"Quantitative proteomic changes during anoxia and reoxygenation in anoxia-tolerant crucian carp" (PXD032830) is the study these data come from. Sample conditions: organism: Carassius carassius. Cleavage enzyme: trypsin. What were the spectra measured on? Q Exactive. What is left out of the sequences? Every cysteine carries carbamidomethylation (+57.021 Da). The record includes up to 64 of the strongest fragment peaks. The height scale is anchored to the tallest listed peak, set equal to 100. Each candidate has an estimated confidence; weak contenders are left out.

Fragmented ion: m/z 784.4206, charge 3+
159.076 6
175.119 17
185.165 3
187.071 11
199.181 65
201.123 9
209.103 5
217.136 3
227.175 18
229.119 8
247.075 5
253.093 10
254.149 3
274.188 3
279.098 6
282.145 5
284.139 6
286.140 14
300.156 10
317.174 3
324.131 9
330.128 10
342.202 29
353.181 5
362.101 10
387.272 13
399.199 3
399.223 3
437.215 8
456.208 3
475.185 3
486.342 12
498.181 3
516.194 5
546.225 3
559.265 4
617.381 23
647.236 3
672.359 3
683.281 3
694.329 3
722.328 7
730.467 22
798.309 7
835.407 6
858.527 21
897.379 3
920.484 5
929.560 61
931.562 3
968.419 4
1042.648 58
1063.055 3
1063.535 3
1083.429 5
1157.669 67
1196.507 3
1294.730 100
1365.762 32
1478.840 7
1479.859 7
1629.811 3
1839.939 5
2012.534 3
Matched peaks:
  159.076 internal DA-CO
  175.119 y1
  187.071 internal DA
  199.181 a2
  201.123 internal LD-CO
  209.103 internal AH
  227.175 b2
  229.119 internal LD
  247.075 internal DM
  253.093 internal HD
  274.188 y2
  286.140 internal DAV
  300.156 internal LDA
  324.131 internal AHD
  330.128 internal VDD
  342.202 b3
  362.101 internal DDM
  387.272 y3
  399.223 internal LDAV
  437.215 internal LAHD
  475.185 internal DDML
  486.342 y4
  617.381 y5
  730.467 y6
  858.527 y7
  920.484 y16^2
  929.560 y8
  1042.648 y9
  1063.055 y19^2
  1157.669 y10
  1294.730 y11
  1365.762 y12
  1478.840 y13
  1839.939 y16
Best candidate: LLDAVDDMLAHDIAQLMVLVR
Est. probability: 99%
PTMs: none; Theoretical neutral mass: 2350.2389 Da; Intensity explained: 85%; Cleavages seen: 16 of 20; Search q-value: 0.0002; Measured neutral mass: 2350.240 Da; Order taken from the database: A4-V5, D6-M8